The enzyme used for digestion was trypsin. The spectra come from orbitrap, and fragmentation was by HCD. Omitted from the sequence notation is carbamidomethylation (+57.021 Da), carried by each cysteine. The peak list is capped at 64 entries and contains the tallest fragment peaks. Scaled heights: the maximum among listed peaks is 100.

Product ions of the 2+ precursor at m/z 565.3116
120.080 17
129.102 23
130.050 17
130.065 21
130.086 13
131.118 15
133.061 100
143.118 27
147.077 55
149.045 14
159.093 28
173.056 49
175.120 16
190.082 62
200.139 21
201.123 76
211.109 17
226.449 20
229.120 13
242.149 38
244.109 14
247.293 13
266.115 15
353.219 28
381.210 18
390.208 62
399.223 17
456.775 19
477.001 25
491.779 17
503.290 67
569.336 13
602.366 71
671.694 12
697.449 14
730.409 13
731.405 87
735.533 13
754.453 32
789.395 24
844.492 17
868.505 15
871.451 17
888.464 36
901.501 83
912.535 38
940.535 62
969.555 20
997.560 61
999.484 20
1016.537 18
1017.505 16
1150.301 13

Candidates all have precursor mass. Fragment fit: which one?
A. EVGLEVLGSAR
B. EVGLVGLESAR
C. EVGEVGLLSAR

Candidate A, EVGLEVLGSAR.

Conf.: firm, 99%
Peak identities:
y1	175.120
y4	390.208
y5	503.290
y6	602.366
y7	731.405
y8	844.492
y9	901.501
b2	229.120
b4	399.223
y10-18^2+	491.779
b2-18	211.109
b4-18	381.210
a2	201.123